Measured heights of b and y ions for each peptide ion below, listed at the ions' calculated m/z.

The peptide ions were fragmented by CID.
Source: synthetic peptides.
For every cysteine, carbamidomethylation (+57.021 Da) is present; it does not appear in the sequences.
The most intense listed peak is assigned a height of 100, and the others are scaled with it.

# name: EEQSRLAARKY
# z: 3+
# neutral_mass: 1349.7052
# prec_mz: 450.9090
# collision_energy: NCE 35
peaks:
182.0812	4 <y(1)>
233.6423	1 <y(3)^2>
259.0925	1 <b(2)>
269.1608	2 <y(4)^2>
304.6794	3 <y(5)^2>
310.1761	1 <y(2)>
315.6457	1 <b(5)^2>
361.2214	2 <y(6)^2>
372.1878	1 <b(6)^2>
387.1510	1 <b(3)>
439.2720	100 <y(7)^2>
466.2773	2 <y(3)>
474.1831	3 <b(4)>
482.7880	26 <y(8)^2>
521.2755	3 <b(9)^2>
537.3143	18 <y(4)>
546.8173	36 <y(9)^2>
585.3229	40 <b(10)^2>
608.3515	14 <y(5)>
611.3386	2 <y(10)^2>
630.2842	1 <b(5)>
721.4355	2 <y(6)>
743.3682	1 <b(6)>
814.4053	1 <b(7)>
964.5687	1 <y(8)>
//

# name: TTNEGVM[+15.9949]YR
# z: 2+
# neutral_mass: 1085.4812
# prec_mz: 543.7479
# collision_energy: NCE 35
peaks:
175.1190	11 <y(1)>
203.1026	21 <b(2)>
292.6467	1 <y(4)^2>
317.1456	3 <b(3)>
321.1574	1 <y(5)^2>
338.1823	18 <y(2)>
385.6787	5 <y(6)^2>
442.7002	78 <y(7)^2>
446.1881	30 <b(4)>
485.2177	61 <y(3)>
493.2240	15 <y(8)^2>
503.2096	9 <b(5)>
584.2861	25 <y(4)>
602.2780	11 <b(6)>
641.3076	100 <y(5)>
749.3134	4 <b(7)>
770.3502	32 <y(6)>
884.3931	83 <y(7)>
912.3768	3 <b(8)>
985.4407	1 <y(8)>
//

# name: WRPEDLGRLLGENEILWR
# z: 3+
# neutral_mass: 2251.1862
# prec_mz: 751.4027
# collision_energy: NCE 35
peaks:
285.1452	1 <b(4)^2>
294.1868	1 <y(4)^2>
343.1877	7 <b(2)>
361.1983	1 <y(2)>
427.7114	1 <b(7)^2>
440.2405	1 <b(3)>
474.2823	2 <y(3)>
480.2509	1 <y(7)^2>
505.7620	3 <b(8)^2>
562.3040	1 <b(9)^2>
565.3036	1 <y(9)^2>
569.2831	4 <b(4)>
587.3664	9 <y(4)>
618.8460	3 <b(10)^2>
647.3568	2 <b(11)^2>
684.3100	43 <b(5)>
699.8962	2 <y(11)^2>
711.8781	6 <b(12)^2>
716.4090	4 <y(5)>
728.4070	4 <y(12)^2>
768.8995	1 <b(13)^2>
784.9490	100 <y(13)^2>
797.3940	1 <b(6)>
830.4519	7 <y(6)>
833.4208	14 <b(14)^2>
842.4625	10 <y(14)^2>
854.4155	2 <b(7)>
889.9628	4 <b(15)^2>
906.9838	1 <y(15)^2>
946.5049	17 <b(16)^2>
955.5101	64 <y(16)^2>
959.4945	3 <y(7)>
1010.5167	1 <b(8)>
1016.5160	7 <y(8)>
1033.5607	1 <y(17)^2>
1039.5446	11 <b(17)^2>
1123.6007	1 <b(9)>
1129.6000	3 <y(9)>
1236.6848	1 <b(10)>
1242.6841	4 <y(10)>
1293.7062	1 <b(11)>
1398.7852	1 <y(11)>
1422.7488	1 <b(12)>
1536.7917	1 <b(13)>
1665.8344	1 <b(14)>
//

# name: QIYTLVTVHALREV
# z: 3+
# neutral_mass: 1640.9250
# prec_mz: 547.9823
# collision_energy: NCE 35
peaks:
202.1186	1 <y(3)^2>
242.1499	5 <b(2)>
247.1288	1 <y(2)>
294.1792	1 <y(5)^2>
362.7086	30 <y(6)^2>
403.2299	4 <y(3)>
405.2133	3 <b(3)>
412.2429	12 <y(7)^2>
462.7667	78 <y(8)^2>
506.2609	3 <b(4)>
512.3009	94 <y(9)^2>
516.3140	19 <y(4)>
528.2979	4 <b(9)^2>
563.8164	2 <b(10)^2>
568.8430	100 <y(10)^2>
587.3511	21 <y(5)>
619.3450	79 <b(5)>
619.3668	79 <y(11)^2>
620.3585	17 <b(11)^2>
698.4090	3 <b(12)^2>
700.8984	80 <y(12)^2>
718.4134	1 <b(6)>
724.4100	19 <y(6)>
757.4405	4 <y(13)^2>
762.9303	4 <b(13)^2>
819.4611	1 <b(7)>
823.4785	3 <y(7)>
918.5295	1 <b(8)>
924.5261	3 <y(8)>
1023.5945	1 <y(9)>
//

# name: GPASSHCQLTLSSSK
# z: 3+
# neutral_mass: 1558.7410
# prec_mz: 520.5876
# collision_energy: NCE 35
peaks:
147.1128	1 <y(1)>
155.0815	2 <b(2)>
204.6081	1 <y(4)^2>
226.1186	4 <b(3)>
234.1448	1 <y(2)>
261.1501	1 <y(5)^2>
269.1244	1 <b(6)^2>
311.6740	2 <y(6)^2>
313.1506	2 <b(4)>
321.1768	2 <y(3)>
349.1398	1 <b(7)^2>
368.2160	1 <y(7)^2>
400.1827	1 <b(5)>
408.2089	8 <y(4)>
413.1690	5 <b(8)^2>
432.2453	1 <y(8)^2>
469.7111	11 <b(9)^2>
512.2606	4 <y(9)^2>
521.2930	1 <y(5)>
537.2416	2 <b(6)>
576.7770	3 <b(11)^2>
580.7900	3 <y(10)^2>
620.2930	1 <b(12)^2>
622.3406	23 <y(6)>
624.3061	18 <y(11)^2>
667.8221	51 <y(12)^2>
697.2722	1 <b(7)>
703.3406	100 <y(13)^2>
707.3250	1 <b(14)^2>
735.4247	7 <y(7)>
751.8670	1 <y(14)^2>
825.3308	2 <b(8)>
863.4833	1 <y(8)>
938.4149	1 <b(9)>
1023.5139	1 <y(9)>
1039.4625	1 <b(10)>
1152.5466	1 <b(11)>
1160.5729	1 <y(10)>
//

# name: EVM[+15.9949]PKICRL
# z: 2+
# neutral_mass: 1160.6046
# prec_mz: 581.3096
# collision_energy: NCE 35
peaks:
229.1183	4 <b(2)>
281.1625	1 <y(4)^2>
288.2030	3 <y(2)>
301.1544	2 <b(5)^2>
345.2100	4 <y(5)^2>
376.1537	16 <b(3)>
393.7364	28 <y(6)^2>
437.7117	2 <b(7)^2>
448.2337	23 <y(3)>
467.2541	57 <y(7)^2>
473.2065	1 <b(4)>
515.7623	65 <b(8)^2>
516.7883	60 <y(8)^2>
561.3177	25 <y(4)>
601.3014	2 <b(5)>
689.4127	3 <y(5)>
714.3855	4 <b(6)>
786.4655	100 <y(6)>
874.4161	1 <b(7)>
933.5009	9 <y(7)>
1030.5172	1 <b(8)>
1032.5692	1 <y(8)>
//

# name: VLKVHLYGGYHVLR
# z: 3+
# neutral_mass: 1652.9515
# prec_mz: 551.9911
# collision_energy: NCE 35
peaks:
171.1310	1 <b(3)^2>
175.1190	5 <y(1)>
194.1394	1 <y(3)^2>
213.1598	5 <b(2)>
262.6688	6 <y(4)^2>
288.2030	5 <y(2)>
289.1947	3 <b(5)^2>
341.2547	5 <b(3)>
344.2005	4 <y(5)^2>
345.7367	5 <b(6)^2>
372.7112	4 <y(6)^2>
387.2714	14 <y(3)>
401.2219	8 <y(7)^2>
427.2683	9 <b(7)^2>
440.3231	14 <b(4)>
455.7791	2 <b(8)^2>
482.7536	22 <y(8)^2>
484.2898	10 <b(9)^2>
524.3303	34 <y(4)>
539.2957	13 <y(9)^2>
565.8215	2 <b(10)^2>
577.3820	10 <b(5)>
607.8251	56 <y(10)^2>
634.3510	12 <b(11)^2>
657.3593	28 <y(11)^2>
687.3937	6 <y(5)>
690.4661	7 <b(6)>
721.4068	100 <y(12)^2>
740.4272	8 <b(13)^2>
744.4152	7 <y(6)>
777.9488	18 <y(13)^2>
801.4366	21 <y(7)>
853.5294	2 <b(7)>
910.5509	2 <b(8)>
964.4999	16 <y(8)>
967.5724	2 <b(9)>
1077.5840	5 <y(9)>
1130.6357	2 <b(10)>
//

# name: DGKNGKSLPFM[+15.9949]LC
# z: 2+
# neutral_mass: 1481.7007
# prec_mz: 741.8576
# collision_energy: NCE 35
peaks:
292.1326	9 <y(2)>
301.1506	3 <b(3)>
344.1747	1 <b(7)^2>
415.1936	5 <b(4)>
439.1680	7 <y(3)>
449.2431	1 <b(9)^2>
472.2150	2 <b(5)>
506.2537	4 <y(8)^2>
586.2364	5 <y(4)>
591.7859	2 <y(10)^2>
596.2950	10 <b(11)^2>
600.3100	16 <b(6)>
652.8370	37 <b(12)^2>
655.8334	9 <y(11)^2>
683.2891	100 <y(5)>
684.3441	97 <y(12)^2>
687.3420	10 <b(7)>
796.3732	10 <y(6)>
800.4261	77 <b(8)>
883.4052	8 <y(7)>
897.4789	3 <b(9)>
1011.5002	3 <y(8)>
1044.5472	11 <b(10)>
1068.5216	10 <y(9)>
1182.5646	14 <y(10)>
1191.5826	12 <b(11)>
1304.6667	4 <b(12)>
1310.6595	1 <y(11)>
1367.6810	1 <y(12)>
//

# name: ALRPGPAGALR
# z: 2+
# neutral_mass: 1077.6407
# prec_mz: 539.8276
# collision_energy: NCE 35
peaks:
175.1190	9 <y(1)>
185.1284	3 <b(2)>
244.1530	1 <y(5)^2>
288.2030	1 <y(2)>
292.6794	2 <y(6)^2>
321.1901	1 <y(7)^2>
332.2005	1 <b(7)^2>
341.2296	33 <b(3)>
359.2401	1 <y(3)>
360.7112	1 <b(8)^2>
369.7165	6 <y(8)^2>
396.2298	5 <b(9)^2>
416.2616	3 <y(4)>
438.2823	1 <b(4)>
447.7670	4 <y(9)^2>
452.7718	3 <b(10)^2>
487.2987	2 <y(5)>
495.3038	3 <b(5)>
504.3091	3 <y(10)^2>
584.3515	5 <y(6)>
592.3566	1 <b(6)>
641.3729	4 <y(7)>
663.3937	4 <b(7)>
720.4152	5 <b(8)>
738.4257	100 <y(8)>
791.4523	15 <b(9)>
894.5268	1 <y(9)>
904.5363	21 <b(10)>
//

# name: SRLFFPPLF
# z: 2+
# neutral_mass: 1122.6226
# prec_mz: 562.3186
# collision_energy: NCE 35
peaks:
166.0863	3 <y(1)>
244.1404	1 <b(2)>
279.1703	1 <y(2)>
326.1843	1 <b(5)^2>
357.2245	1 <b(3)>
374.7107	3 <b(6)^2>
376.2231	5 <y(3)>
423.2371	11 <b(7)^2>
473.2758	94 <y(4)>
479.7791	100 <b(8)^2>
504.2929	6 <b(4)>
620.3442	6 <y(5)>
651.3613	90 <b(5)>
748.4141	6 <b(6)>
767.4127	1 <y(6)>
845.4669	1 <b(7)>
880.4968	2 <y(7)>
958.5509	22 <b(8)>
//